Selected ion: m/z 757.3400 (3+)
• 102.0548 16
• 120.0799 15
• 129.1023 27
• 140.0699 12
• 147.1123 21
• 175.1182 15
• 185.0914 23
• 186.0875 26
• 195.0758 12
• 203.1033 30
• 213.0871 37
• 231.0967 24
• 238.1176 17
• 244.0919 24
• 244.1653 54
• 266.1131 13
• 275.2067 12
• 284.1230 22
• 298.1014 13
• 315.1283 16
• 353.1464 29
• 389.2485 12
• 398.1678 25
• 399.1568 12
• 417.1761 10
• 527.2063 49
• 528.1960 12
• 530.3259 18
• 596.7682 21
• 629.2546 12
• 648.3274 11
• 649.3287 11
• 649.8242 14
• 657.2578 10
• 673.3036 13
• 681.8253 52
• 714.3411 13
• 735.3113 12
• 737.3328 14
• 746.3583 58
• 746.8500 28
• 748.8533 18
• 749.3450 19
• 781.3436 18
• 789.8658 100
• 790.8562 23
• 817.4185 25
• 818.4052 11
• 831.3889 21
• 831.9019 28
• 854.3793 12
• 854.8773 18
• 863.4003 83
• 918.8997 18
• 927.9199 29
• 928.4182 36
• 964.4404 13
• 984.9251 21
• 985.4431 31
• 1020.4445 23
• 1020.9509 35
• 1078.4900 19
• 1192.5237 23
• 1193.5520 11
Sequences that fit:
* ETANEFSEGLNNM(+15.99)ANNENKK - near certain, 99%
Error: +2.8 ppm
Share of listed intensity explained: 69%
Precursor neutral mass: 2268.998 Da
Order not fixed by the main ion series: E1-T2, G9-L10, A14-E17
Explained peaks: 147.11 = y1, 275.21 = y2, 389.25 = y3, 817.42 = y7, 964.44 = y8, 596.77 = y10 2+, 681.83 = y12 2+, 746.36 = y13 2+, 789.87 = y14 2+, 863.40 = y15 2+, 927.92 = y16 2+, 984.93 = y17 2+, 1020.44 = y18 2+, 231.10 = b2, 1078.49 = b10, 1192.52 = b11, 129.10 = y1-H2O, 649.82 = y12-CH4SO 2+, 673.30 = y12-NH3 2+, 714.34 = y13-CH4SO 2+, 737.33 = y13-H2O 2+, 781.34 = y14-NH3 2+, 854.38 = y15-H2O 2+, 854.88 = y15-NH3 2+, 918.90 = y16-H2O 2+, 213.09 = b2-H2O, 284.12 = b3-H2O, 398.17 = b4-H2O, 399.16 = b4-NH3, 527.21 = b5-H2O, 528.20 = b5-NH3, 102.05 = a1, 203.10 = a2, 186.09 = int. AN, 244.09 = int. NE, 315.13 = int. ANE, 120.08 = immonium F, 928.42 = y16 2+ M+1, 1020.95 = y18 2+ M+1

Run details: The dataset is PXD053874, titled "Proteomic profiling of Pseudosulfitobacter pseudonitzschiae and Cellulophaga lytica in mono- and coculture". Species listed for the study: Cellulophaga lytica and Pseudosulfitobacter pseudonitzschiae. Recorded for this sample: material: cells from agar colonies; medium: RMAR agar (1.2% agar). Digestion: trypsin. MS2 spectra: HCD, acquired on Orbitrap Exploris 480.